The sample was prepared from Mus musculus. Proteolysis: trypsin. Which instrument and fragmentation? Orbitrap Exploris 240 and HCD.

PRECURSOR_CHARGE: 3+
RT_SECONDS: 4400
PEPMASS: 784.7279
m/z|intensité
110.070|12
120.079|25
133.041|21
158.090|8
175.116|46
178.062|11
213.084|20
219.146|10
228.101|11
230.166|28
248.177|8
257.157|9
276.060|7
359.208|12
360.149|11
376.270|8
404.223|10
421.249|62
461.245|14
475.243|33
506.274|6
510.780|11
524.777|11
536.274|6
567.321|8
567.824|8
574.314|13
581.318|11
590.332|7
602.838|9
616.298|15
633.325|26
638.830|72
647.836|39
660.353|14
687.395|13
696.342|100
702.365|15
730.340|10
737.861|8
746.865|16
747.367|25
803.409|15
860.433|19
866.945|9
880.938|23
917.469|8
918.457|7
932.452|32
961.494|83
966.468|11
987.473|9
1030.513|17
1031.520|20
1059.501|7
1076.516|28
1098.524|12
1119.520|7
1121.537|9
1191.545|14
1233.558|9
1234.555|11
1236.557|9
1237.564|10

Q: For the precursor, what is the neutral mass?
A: 2351.162 Da = 3 × (m/z − 1.00728).

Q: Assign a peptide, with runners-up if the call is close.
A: (tmt)-EFGRTEVIDN(deam)TLNPDFVR, probability 0.99

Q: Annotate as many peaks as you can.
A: 175.116 is y1, 421.249 is y3, 536.274 is y4, 633.325 is y5, 747.367 is y6, 961.494 is y8, 1076.516 is y9, 1191.545 is y10, 359.208 is b1, 506.274 is b2, 475.243 is b6^2+, 524.777 is b7^2+, 581.318 is b8^2+, 638.830 is b9^2+, 696.342 is b10^2+, 746.865 is b11^2+, 803.409 is b12^2+, 860.433 is b13^2+, 966.468 is b15^2+, 158.090 is y1-17, 257.157 is y2-17, 404.223 is y3-17, 616.298 is y5-17, 730.340 is y6-17, 1059.501 is y9-17, 702.365 is b4-17, 932.452 is b6-17, 1031.520 is b7-17, 737.861 is b11-18^2+, 213.084 is internal-PD, 360.149 is internal-PDF, 120.079 is immonium F, 230.166 is intact tag

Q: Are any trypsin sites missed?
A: 1 left uncut: after R4.

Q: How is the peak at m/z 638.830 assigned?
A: The ion at m/z 638.830 is b9^2+, corresponding to the first 9 residues (EFGRTEVID), charge 2+.